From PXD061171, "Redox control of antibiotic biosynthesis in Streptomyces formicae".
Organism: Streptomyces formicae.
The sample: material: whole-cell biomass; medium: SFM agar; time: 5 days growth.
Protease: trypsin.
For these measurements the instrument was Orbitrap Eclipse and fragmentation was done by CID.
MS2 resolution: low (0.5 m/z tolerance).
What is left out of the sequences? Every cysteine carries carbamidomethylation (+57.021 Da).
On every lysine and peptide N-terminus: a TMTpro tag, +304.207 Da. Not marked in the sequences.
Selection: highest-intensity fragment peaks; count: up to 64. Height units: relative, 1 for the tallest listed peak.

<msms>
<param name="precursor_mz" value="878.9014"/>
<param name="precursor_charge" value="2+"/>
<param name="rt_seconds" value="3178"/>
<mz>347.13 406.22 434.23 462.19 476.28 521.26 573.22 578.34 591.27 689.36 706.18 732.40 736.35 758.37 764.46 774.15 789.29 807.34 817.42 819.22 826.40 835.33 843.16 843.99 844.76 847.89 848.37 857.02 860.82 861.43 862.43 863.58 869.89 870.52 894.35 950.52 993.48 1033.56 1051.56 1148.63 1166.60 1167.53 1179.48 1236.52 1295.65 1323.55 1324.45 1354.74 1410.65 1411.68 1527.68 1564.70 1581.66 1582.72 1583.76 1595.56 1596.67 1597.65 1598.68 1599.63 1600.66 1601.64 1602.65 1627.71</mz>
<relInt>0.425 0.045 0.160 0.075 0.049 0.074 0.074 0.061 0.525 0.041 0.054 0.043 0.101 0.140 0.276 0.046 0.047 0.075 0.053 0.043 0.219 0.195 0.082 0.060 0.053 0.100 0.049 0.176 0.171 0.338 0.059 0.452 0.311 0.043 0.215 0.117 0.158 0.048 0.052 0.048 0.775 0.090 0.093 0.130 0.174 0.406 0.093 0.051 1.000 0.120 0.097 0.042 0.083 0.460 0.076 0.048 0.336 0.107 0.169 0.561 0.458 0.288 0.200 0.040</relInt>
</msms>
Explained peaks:
347.13	y3
406.22	a1
434.23	b1
462.19	y4
521.26	b2
573.22	y5-H2O
578.34	b3
591.27	y5
689.36	y6-NH3
706.18	y6
736.35	a4
764.46	b4
789.29	y7-H2O
807.34	y7
863.58	b5
869.89	prec-H2O++
894.35	y8
950.52	b6
993.48	y9
1033.56	b7-H2O
1051.56	b7
1148.63	b8-H2O
1166.60	b8
1167.53	b8 13C
1179.48	y10
1236.52	y11
1295.65	b9
1323.55	y12
1324.45	y12 13C
1410.65	b10
1411.68	b10 13C
1564.70	b12-H2O
1582.72	b12
1583.76	b12 13C
First choice: ESGWVSTDEDGDR
Estimated confidence: confident, 99%
PTMs: only the fixed ones
Elemental formula: C66[13C]7H110N18[15N]2O30
Calculated mass: 1755.7872 Da
Backbone bonds with an ion: 11 of 12
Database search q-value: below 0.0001
From protein: DUF3109 family protein (KY5_4512c, A0A291QCL1)
Location: 121-133
Observed mass: 1755.788 Da
Residues whose order the peaks leave open: G11-D12